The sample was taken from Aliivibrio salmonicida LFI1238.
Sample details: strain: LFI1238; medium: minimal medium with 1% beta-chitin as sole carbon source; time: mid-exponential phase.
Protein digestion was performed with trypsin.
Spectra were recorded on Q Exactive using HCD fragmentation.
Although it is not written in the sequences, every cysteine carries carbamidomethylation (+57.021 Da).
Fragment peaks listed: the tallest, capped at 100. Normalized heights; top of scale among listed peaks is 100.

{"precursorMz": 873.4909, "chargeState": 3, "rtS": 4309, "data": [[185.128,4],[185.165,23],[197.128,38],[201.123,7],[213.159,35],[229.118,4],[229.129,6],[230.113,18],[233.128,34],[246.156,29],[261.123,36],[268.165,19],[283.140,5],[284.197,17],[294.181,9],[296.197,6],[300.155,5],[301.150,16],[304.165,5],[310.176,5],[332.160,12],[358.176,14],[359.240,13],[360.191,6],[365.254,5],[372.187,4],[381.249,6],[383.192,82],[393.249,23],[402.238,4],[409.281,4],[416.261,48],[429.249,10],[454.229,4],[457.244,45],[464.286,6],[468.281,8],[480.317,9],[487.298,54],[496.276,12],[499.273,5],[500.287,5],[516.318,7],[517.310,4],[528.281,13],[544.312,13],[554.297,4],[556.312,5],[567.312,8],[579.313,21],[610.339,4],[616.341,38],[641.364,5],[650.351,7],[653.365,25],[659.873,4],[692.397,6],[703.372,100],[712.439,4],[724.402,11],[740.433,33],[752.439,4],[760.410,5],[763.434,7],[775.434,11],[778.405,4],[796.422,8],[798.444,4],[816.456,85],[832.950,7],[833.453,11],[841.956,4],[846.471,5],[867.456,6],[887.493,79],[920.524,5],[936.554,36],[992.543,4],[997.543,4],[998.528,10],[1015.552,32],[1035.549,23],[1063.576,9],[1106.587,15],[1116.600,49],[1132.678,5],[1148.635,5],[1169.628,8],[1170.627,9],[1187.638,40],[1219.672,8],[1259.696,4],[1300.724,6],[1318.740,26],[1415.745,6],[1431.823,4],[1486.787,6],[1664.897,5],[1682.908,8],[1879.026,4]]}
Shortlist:
- VIAPYPVPVPVADIATQALSEAGLAR [0.99]
Modifications: none
Formula: C120H196N30O35
Calculated monoisotopic mass: 2617.4479 Da
Mass error: +1.1 ppm
Matched intensity: 85%
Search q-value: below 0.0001
Protein: Histidinol-phosphate aminotransferase (hisC, B6EJ89)
Stretches of unproven order: V1-I2, P8-V9, P10-V11, A25-R26
Matched peaks: 703.372 -> y7, 816.456 -> y8, 383.192 -> internal-PVAD, 887.493 -> y9, 487.298 -> y5, 1116.600 -> y11, 416.261 -> y4, 457.244 -> internal-PYPV, 1187.638 -> y12, 197.128 -> internal-PV, 616.341 -> y6, 261.123 -> internal-PY, 936.554 -> b9, 213.159 -> b2, 233.128 -> internal-PY-CO, 740.433 -> b7, 1015.552 -> y10, 246.156 -> y2, 1318.740 -> b13, 653.365 -> internal-PYPVPV, 185.165 -> a2, 393.249 -> internal-PVPV, 579.313 -> internal-PVPVAD, 268.165 -> internal-PVA, 230.113 -> internal-TQ, 284.197 -> b3, 301.150 -> internal-ATQ, 358.176 -> internal-PYP, 544.312 -> b5, 359.240 -> y3, 496.276 -> internal-PVADI, 332.160 -> internal-APY, 833.453 -> y17-H2O²⁺+i, 998.528 -> y10-NH3, 294.181 -> internal-PVP, 1170.627 -> y12-H2O+i, 1169.628 -> y12-H2O, 567.312 -> internal-PVADIA, 1682.908 -> y17, 516.318 -> a5, 832.950 -> y17-H2O²⁺, 201.123 -> internal-LS, 1415.745 -> y14, 381.249 -> b4, 1486.787 -> y15, 229.129 -> y2-NH3, 296.197 -> internal-VPV, 464.286 -> internal-PVPVA, 1300.724 -> y13, 360.191 -> internal-YPV, 283.140 -> internal-ATQ-H2O, 1664.897 -> y17-H2O, 641.364 -> b6, 300.155 -> internal-ADI, 499.273 -> y10-H2O²⁺, 1132.678 -> b11, 841.956 -> y17²⁺, 798.444 -> y8-H2O, 1431.823 -> b14, 372.187 -> internal-ATQA, 185.128 -> internal-IA, 554.297 -> internal-PYPVP, 712.439 -> a7, 1879.026 -> y19, 997.543 -> y10-H2O, 229.118 -> internal-DI